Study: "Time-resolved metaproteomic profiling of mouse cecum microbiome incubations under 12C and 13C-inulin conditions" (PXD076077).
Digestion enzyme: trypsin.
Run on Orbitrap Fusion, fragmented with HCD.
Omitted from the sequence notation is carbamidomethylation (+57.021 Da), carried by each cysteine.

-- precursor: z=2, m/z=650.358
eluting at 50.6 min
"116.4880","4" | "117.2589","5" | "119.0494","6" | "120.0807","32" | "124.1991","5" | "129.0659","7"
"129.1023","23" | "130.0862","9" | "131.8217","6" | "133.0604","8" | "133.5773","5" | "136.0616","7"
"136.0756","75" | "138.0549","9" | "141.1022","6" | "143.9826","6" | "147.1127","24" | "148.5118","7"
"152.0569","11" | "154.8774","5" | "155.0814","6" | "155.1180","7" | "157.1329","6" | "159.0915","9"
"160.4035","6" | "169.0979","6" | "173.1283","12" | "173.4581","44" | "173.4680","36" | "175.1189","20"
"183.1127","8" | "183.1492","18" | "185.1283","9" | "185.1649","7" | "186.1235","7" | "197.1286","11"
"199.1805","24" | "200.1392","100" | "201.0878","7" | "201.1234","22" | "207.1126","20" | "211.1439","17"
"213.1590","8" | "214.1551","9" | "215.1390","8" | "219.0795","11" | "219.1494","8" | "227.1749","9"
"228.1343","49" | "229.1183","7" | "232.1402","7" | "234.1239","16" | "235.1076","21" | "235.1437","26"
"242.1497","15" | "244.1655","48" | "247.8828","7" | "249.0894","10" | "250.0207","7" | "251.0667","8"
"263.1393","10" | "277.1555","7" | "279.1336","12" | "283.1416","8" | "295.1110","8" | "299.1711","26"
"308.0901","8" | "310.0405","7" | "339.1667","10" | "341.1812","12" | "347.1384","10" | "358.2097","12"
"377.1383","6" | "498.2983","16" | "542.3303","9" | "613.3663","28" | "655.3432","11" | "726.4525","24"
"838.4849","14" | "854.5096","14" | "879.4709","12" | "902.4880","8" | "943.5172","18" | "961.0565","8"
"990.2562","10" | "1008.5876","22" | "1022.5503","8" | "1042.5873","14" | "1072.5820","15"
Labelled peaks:
200.1392 a2
228.1343 b2
244.1655 y2
613.3663 y6
299.1711 b3
726.4525 y7
147.1127 y1
129.1023 y1-H2O
1008.5876 y10-CH4SO
1072.5820 y10
854.5096 y8
358.2097 y3
341.1812 y3-NH3
347.1384 internal-AM(ox)Q
130.0862 y1-NH3
542.3303 y5
Hits: {"NIAM(ox)QIAALNPK": "tentative", "NLAM(ox)QIAALNPK": "tentative"}
Observed mass: 1298.701 Da